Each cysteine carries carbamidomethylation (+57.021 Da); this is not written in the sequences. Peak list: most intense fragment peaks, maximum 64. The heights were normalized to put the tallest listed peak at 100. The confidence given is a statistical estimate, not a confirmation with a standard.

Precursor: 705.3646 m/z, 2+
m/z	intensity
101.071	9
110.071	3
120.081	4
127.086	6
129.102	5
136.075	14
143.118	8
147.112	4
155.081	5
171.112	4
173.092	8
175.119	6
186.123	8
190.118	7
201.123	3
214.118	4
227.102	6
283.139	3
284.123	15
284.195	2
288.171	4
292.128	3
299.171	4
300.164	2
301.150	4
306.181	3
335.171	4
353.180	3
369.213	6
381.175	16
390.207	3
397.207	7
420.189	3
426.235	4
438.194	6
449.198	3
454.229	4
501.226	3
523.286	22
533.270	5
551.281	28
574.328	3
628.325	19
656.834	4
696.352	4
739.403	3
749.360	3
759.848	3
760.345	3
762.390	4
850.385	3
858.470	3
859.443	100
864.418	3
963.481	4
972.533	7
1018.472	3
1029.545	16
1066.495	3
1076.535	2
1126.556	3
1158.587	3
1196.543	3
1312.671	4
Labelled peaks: 127.086 a2, 143.118 GL-CO internal, 155.081 b2, 171.112 GL internal, 175.119 y1, 227.102 PE internal, 284.123 GPE internal, 353.180 a4, 381.175 b4, 390.207 y4, 397.207 PEGL internal, 420.189 b5-H2O, 438.194 b5, 523.286 a6, 533.270 b6-H2O, 551.281 b6, 574.328 y6, 628.325 y13^2, 656.834 y14^2, 696.352 p-H2O^2, 762.390 y8, 859.443 y9, 972.533 y10, 1029.545 y11, 1158.587 y12, 1312.671 y14
What it could be: {"PGPEGLPGMALGASR": "99%"}
PTMs: none
Calculated mass: 1408.7133 Da
Bonds covered: 10 of 14
From protein: Tumor necrosis factor alpha-induced protein 3 (TNFAIP3, P21580)
Protein positions: 425-439
Protein's organism: Homo sapiens
Order not fixed by the main ion series: G8-M9, A10-L11, G12-S14

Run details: Source organism: Homo sapiens. Conditions of this sample: material: cell line; strain: 59M. The digest was prepared with trypsin. The peptide ions were fragmented by HCD.